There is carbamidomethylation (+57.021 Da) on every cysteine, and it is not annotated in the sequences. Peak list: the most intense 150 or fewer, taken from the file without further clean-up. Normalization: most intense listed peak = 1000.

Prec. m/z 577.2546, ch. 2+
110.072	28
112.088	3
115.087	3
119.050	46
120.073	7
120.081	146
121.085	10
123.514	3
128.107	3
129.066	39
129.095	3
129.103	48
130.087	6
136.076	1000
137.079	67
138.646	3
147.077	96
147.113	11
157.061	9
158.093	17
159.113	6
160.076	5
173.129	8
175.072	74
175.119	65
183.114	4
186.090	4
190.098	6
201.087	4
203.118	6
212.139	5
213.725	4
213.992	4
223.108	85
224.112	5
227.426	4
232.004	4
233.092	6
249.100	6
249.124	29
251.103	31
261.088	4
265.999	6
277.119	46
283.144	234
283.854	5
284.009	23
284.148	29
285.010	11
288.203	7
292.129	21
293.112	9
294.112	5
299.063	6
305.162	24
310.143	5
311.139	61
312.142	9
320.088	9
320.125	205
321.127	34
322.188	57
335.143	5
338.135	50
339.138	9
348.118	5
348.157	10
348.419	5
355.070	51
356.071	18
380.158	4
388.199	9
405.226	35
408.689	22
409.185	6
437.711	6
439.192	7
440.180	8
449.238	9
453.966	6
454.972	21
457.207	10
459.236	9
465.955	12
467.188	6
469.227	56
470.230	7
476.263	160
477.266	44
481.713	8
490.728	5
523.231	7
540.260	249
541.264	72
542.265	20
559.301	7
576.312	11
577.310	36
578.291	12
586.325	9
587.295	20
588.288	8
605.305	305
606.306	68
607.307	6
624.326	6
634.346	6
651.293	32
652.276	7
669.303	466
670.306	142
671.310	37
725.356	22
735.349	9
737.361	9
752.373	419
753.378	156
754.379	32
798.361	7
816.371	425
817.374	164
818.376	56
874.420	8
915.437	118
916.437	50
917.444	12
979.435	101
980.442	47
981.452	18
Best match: SSYFEAM(ox)FR
Confidence: near certain
Chemical formula: C52H72N12O16S | Calculated monoisotopic mass: 1152.4910 Da | Mass error: +3.2 ppm | Share of listed intensity explained: 89% | Backbone bonds with an ion: 7 of 8 | Source protein: Leucine-zipper-like transcriptional regulator 1 (LZTR1, Q8N653)
Identified fragments:
- immonium Y, 136.08
- y5, 669.30
- y6, 816.37
- y6-CH4SO, 752.37
- y5-CH4SO, 605.31
- y4, 540.26
- internal YF-CO, 283.14
- b3-H2O, 320.13
- y6 13C, 817.37
- y4-CH4SO, 476.26
- y6-CH4SO 13C, 753.38
- immonium F, 120.08
- y5 13C, 670.31
- y7-CH4SO, 915.44
- y7, 979.44
- a2, 147.08
- internal SY-CO, 223.11
- b2, 175.07
- y4 13C, 541.26
- y5-CH4SO 13C, 606.31
- immonium Y 13C, 137.08
- y1, 175.12
- internal YF, 311.14
- y2, 322.19
- y3, 469.23
- y6 13C2, 818.38
- y7-CH4SO 13C, 916.44
- b3, 338.14
- y7 13C, 980.44
- internal FE, 277.12
- y4-CH4SO 13C, 477.27
- y5 13C2, 671.31
- y3-CH4SO, 405.23
- b3-H2O 13C, 321.13
- y5-H2O, 651.29
- y6-CH4SO 13C2, 754.38
- internal SY, 251.10
- internal YF-CO 13C, 284.15
- internal FE-CO, 249.12
- y2-NH3, 305.16
- y6 2+, 408.69
- y4 13C2, 542.27
- y7 13C2, 981.45
- y1-NH3, 158.09
- y7-CH4SO 13C2, 917.44
- immonium F 13C, 121.09
- internal FEA, 348.16
- b2-H2O, 157.06
- b3 13C, 339.14
- internal YF 13C, 312.14
- internal YFE, 440.18
- y7-NH3 2+, 481.71
- y3 13C, 470.23
- y5-NH3, 652.28
- y6-H2O, 798.36
- y4-NH3, 523.23
- internal SY-H2O, 233.09
- b4-H2O, 467.19
- y5-CH4SO 13C2, 607.31
- internal SY-CO 13C, 224.11
- a3, 310.14
- internal EA, 201.09
- immonium R-NH3, 112.09

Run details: The sample analysed here came from Homo sapiens. Digested with trypsin. How were the ions fragmented? By HCD.